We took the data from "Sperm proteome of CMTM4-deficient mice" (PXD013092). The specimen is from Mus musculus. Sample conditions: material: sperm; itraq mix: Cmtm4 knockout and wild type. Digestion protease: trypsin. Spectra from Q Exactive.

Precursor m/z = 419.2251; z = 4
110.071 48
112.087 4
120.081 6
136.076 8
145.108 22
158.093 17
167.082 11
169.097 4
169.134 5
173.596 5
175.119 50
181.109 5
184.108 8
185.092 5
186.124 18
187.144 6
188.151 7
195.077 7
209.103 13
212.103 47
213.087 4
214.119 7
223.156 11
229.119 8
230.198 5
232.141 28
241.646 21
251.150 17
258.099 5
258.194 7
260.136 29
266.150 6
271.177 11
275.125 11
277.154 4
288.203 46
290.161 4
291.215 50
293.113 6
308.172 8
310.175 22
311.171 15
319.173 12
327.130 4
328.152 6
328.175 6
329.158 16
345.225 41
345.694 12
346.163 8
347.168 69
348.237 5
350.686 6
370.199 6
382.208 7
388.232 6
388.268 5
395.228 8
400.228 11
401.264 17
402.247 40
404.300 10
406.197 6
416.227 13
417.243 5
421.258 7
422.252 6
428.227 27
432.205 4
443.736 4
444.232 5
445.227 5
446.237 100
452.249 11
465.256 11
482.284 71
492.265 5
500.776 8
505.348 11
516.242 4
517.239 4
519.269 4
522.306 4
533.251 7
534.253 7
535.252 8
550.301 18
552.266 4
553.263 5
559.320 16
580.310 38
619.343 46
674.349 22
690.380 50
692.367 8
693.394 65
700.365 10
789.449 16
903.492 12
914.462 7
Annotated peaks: [(110.071, "imm H"), (112.087, "imm R-NH3"), (145.108, "intact tag"), (158.093, "y1-NH3"), (175.119, "y1"), (181.109, "internal AH-CO"), (184.108, "internal PN-CO"), (185.092, "internal DP-CO"), (186.124, "internal NV-CO"), (209.103, "internal AH"), (212.103, "internal PN"), (213.087, "internal DP"), (214.119, "internal NV"), (223.156, "internal HL-CO"), (229.119, "internal LD"), (232.141, "y2"), (241.646, "y4²⁺"), (251.150, "internal HL"), (260.136, "b1"), (275.125, "internal HH"), (308.172, "internal VAH"), (310.175, "y5²⁺"), (311.171, "internal PNV"), (319.173, "a2"), (327.130, "internal DPN"), (329.158, "b2-H2O"), (345.225, "y3"), (345.694, "y6²⁺"), (346.163, "internal AHH"), (347.168, "b2"), (382.208, "internal PNVA"), (395.228, "y7²⁺"), (428.227, "b3-H2O"), (443.736, "y8-NH3²⁺"), (446.237, "b3"), (452.249, "y8²⁺"), (465.256, "y4-NH3"), (482.284, "y4"), (492.265, "y9-NH3²⁺"), (500.776, "y9²⁺"), (519.269, "internal PNVAH"), (559.320, "b4"), (619.343, "y5"), (674.349, "b5"), (690.380, "y6"), (789.449, "y7"), (903.492, "y8")]
Likeliest peptide: [iTRAQ4plex]-DSVLDPNVAHHLGR (confidence 0.99)
PTMs: an iTRAQ 4-plex tag on the N-terminus
Formula: C69[13C]3H116N23[15N]O22
Protein match: Tektin-like protein 1 (Tektl1, Q9D4K7)
Protein's organism: Mus musculus
Order taken from the database: none